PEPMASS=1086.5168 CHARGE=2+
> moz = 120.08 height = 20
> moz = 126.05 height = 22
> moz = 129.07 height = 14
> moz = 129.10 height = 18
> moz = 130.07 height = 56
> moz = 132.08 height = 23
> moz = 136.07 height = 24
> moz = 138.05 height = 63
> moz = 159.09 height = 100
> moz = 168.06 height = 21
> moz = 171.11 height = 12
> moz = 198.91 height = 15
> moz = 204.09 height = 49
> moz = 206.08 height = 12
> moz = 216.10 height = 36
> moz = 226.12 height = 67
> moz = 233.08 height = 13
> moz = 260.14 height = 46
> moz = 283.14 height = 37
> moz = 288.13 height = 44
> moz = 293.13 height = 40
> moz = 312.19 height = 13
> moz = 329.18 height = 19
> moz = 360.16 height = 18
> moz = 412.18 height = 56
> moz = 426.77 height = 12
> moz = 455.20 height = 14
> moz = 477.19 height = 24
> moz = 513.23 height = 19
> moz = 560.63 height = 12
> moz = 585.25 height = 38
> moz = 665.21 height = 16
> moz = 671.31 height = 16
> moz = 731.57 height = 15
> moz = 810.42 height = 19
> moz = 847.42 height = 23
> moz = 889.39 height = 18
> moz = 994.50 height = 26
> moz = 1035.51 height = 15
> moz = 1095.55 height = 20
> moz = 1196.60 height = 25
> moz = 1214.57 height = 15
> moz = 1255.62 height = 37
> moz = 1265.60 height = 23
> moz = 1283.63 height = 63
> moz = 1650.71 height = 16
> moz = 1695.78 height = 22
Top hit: TPIYRDTFTTSPQGETWTA
Match confidence: 90%
Other contenders: n/a
Formula: C97H142N24O33
Theoretical neutral mass: 2171.0171 Da
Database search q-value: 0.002
Measured neutral mass: 2171.019 Da
Order not fixed by the main ion series: T1-I3, Y4-T7, P12-A19
Peak assignments: immonium W (159.09), b11 (1283.63), internal PQGE (412.18), internal PQG (283.14), b8 (994.50), b10 (1196.60), immonium Y (136.07), b7 (847.42), b11-H2O (1265.60), b9 (1095.55), immonium F (120.08), internal PQGET (513.23), y8 (889.39), b3 (312.19), a2 (171.11)

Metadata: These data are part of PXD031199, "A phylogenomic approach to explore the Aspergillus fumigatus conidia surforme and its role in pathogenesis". Sample conditions: material: conidial surface peptides (trypsin shaving); medium: potato dextrose agar. The enzyme used for digestion was trypsin. Acquisition was done on Q Exactive HF.